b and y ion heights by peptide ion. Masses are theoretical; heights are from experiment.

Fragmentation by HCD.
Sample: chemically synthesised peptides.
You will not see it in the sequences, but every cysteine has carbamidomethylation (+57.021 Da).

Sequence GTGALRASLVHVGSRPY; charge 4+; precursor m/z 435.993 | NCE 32
• 528.299 = 100 y15+++
• 579.289 = 83 y5
• 678.357 = 59 y6
• 408.212 = 39 y7++
• 182.081 = 26 y1
• 159.076 = 16 b2
• 509.291 = 15 y14+++
• 815.416 = 12 y7
• 485.612 = 10 y13+++
• 279.134 = 9 y2
• 522.267 = 6 y4
• 447.918 = 5 y12+++
• 457.746 = 4 y8++
• 593.322 = 4 y11++
• 556.320 = 3 b6
• 514.288 = 2 y9++
• 557.804 = 2 y10++
• 339.682 = 2 y6++
• 561.981 = 2 y16+++
• 435.235 = 2 y3
• 414.240 = 1 b9++

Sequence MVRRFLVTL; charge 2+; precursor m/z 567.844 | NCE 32
• 233.150 = 100 y2
• 502.297 = 42 b8++
• 451.773 = 34 b7++
• 402.239 = 24 b6++
• 132.102 = 20 y1
• 272.163 = 12 b4++
• 748.472 = 11 y6
• 543.318 = 9 b4
• 345.697 = 8 b5++
• 332.218 = 7 y3
• 452.790 = 5 y7++
• 231.116 = 5 b2
• 387.217 = 4 b3
• 902.539 = 4 b7

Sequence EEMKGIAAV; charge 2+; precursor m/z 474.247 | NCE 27
• 118.086 = 100 y1
• 189.123 = 67 y2
• 830.408 = 34 b8
• 759.371 = 30 b7
• 689.401 = 26 y7
• 259.092 = 11 b2
• 688.333 = 10 b6
• 558.361 = 9 y6
• 260.160 = 7 y3
• 575.249 = 3 b5
• 818.444 = 3 y8
• 380.189 = 3 b7++
• 415.707 = 3 b8++
• 390.133 = 1 b3
• 518.228 = 1 b4
• 345.204 = 1 y7++

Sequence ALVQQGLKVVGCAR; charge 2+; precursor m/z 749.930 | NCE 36
• 959.545 = 100 y9
• 1087.604 = 63 y10
• 185.128 = 56 b2
• 661.345 = 52 y6
• 562.277 = 47 y5
• 789.440 = 45 y7
• 1215.663 = 43 y11
• 463.208 = 35 y4
• 657.869 = 21 y12++
• 175.119 = 20 y1
• 902.524 = 19 y8
• 284.197 = 18 b3
• 544.306 = 10 y10++
• 1314.731 = 9 y12
• 608.335 = 5 y11++
• 246.156 = 4 y2
• 597.336 = 3 b6
• 937.583 = 3 b9
• 395.224 = 3 y7++
• 412.255 = 3 b4

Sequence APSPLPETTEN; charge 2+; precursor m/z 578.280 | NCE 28
• 133.061 = 100 y1
• 466.266 = 72 b5
• 690.294 = 68 y6
• 1023.499 = 42 b10
• 894.457 = 16 b9
• 262.103 = 16 y2
• 692.361 = 15 b7
• 793.409 = 12 b8
• 256.129 = 11 b3
• 464.199 = 8 y4
• 363.151 = 7 y3
• 353.182 = 6 b4
• 169.097 = 6 b2
• 987.463 = 3 y9
• 900.431 = 3 y8
• 563.319 = 3 b6
• 593.241 = 2 y5
• 803.378 = 1 y7

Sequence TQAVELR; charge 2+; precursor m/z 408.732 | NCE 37
• 175.119 = 100 y1
• 587.351 = 95 y5
• 288.203 = 47 y2
• 417.246 = 28 y3
• 516.314 = 28 y4
• 230.114 = 24 b2
• 400.219 = 4 b4
• 301.151 = 3 b3

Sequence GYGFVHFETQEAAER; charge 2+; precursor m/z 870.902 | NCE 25
• 609.281 = 100 y10++
• 1080.496 = 98 y9
• 1217.555 = 89 y10
• 933.427 = 56 y8
• 661.309 = 42 b6
• 760.860 = 38 y13++
• 808.378 = 35 b7
• 658.815 = 30 y11++
• 425.182 = 22 b4
• 804.385 = 22 y7
• 1316.623 = 21 y11
• 175.119 = 20 y1
• 732.349 = 17 y12++
• 937.420 = 15 b8
• 524.250 = 15 b5
• 446.236 = 14 y4
• 278.114 = 11 b3
• 703.337 = 9 y6
• 1566.686 = 8 b14
• 1038.468 = 7 b9
• 375.199 = 7 y3
• 575.278 = 6 y5
• 304.162 = 6 y2
• 1166.526 = 5 b10
• 842.392 = 5 y14++
• 1295.569 = 5 b11
• 1437.643 = 5 b13
• 221.092 = 4 b2